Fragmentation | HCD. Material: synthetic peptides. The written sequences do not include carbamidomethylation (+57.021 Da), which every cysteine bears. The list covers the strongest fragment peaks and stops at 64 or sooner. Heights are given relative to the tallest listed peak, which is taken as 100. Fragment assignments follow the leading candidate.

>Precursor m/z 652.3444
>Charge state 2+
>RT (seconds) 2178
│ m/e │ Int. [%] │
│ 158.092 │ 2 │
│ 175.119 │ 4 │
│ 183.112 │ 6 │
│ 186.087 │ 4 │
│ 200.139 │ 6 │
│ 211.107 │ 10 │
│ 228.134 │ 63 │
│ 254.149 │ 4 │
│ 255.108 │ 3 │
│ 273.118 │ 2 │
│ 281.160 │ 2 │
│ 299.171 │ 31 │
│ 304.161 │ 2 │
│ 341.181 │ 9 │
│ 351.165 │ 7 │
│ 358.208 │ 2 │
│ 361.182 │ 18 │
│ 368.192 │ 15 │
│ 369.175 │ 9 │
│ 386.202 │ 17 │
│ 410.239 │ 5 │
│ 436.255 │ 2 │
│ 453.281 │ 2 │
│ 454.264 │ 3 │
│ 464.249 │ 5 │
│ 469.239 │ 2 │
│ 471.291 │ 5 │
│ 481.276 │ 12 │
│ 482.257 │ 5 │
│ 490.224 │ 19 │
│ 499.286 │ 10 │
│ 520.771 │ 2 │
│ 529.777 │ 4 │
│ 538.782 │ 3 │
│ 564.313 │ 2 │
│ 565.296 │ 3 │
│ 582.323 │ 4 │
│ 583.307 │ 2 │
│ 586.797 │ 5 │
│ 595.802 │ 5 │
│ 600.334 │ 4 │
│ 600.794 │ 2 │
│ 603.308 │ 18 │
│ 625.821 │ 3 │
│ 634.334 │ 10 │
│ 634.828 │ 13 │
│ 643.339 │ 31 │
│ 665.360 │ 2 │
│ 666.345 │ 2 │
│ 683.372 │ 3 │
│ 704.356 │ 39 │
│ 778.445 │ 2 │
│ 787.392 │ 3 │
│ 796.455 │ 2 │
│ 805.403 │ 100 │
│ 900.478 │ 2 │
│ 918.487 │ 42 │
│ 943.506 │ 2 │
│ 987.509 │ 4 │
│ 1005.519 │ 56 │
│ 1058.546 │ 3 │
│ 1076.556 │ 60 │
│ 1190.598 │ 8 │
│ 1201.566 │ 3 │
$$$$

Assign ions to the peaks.
175.119 y1 | 304.161 y2 | 361.182 y3 | 490.224 y4 | 603.308 y5 | 704.356 y6 | 805.403 y7 | 918.487 y8 | 1005.519 y9 | 1076.556 y10 | 538.782 y10^2 | 1190.598 y11 | 595.802 y11^2 | 228.134 b2 | 299.171 b3 | 386.202 b4 | 499.286 b5 | 600.334 b6 | 943.506 b9 | 158.092 y1-17 | 787.392 y7-18 | 900.478 y8-18 | 987.509 y9-18 | 1058.546 y10-18 | 529.777 y10-18^2 | 586.797 y11-18^2 | 211.107 b2-17 | 281.160 b3-18 | 368.192 b4-18 | 369.175 b4-17 | 481.276 b5-18 | 482.257 b5-17 | 582.323 b6-18 | 583.307 b6-17 | 683.372 b7-18 | 796.455 b8-18 | 200.139 a2 | 358.208 a4 | 471.291 a5 | 643.339 precursor-18^2 | 186.087 NA internal | 255.108 NAS-18 internal | 273.118 NAS internal

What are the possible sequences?
LNASLTTLEGER
ID confidence: 0.99